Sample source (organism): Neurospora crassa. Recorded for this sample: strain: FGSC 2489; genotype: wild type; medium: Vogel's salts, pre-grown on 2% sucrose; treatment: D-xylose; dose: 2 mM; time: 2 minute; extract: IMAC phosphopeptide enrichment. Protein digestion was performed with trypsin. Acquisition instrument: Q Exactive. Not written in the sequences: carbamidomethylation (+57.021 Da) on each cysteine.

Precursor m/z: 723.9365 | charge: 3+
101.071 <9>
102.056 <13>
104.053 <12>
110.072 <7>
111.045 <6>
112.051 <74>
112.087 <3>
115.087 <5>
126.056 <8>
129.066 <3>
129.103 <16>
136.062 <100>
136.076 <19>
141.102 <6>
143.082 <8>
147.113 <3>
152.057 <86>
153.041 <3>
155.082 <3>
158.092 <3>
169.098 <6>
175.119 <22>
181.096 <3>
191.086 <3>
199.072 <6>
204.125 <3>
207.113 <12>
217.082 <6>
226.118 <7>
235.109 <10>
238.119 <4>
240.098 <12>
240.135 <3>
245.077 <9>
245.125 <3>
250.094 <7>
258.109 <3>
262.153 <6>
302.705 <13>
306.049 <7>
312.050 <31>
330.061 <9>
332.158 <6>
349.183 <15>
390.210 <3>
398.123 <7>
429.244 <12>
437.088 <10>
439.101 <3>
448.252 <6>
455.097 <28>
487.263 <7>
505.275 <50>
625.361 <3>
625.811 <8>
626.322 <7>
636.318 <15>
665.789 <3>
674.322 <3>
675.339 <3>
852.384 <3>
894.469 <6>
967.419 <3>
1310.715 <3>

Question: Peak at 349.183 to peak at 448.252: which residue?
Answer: They sit 99.069 apart, and that matches valine (V) (residue mass 99.068).

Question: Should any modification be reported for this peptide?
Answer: Yes, the following: phosphorylation on S7.

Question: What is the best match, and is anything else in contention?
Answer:
- YAEQQGS(+79.97)DDEDESMGVSSR (95%)

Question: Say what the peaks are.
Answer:
- 101.071: imm. Q
- 102.056: imm. E
- 104.053: imm. M
- 112.087: imm. R-NH3
- 136.076: imm. Y
- 158.092: y1-NH3
- 175.119: y1
- 207.113: a2
- 235.109: b2
- 245.125: y2-NH3
- 262.153: y2
- 332.158: y3-NH3
- 349.183: y3
- 448.252: y4
- 487.263: y5-H2O
- 505.275: y5
- 636.318: y6
- 852.384: y8
- 967.419: y9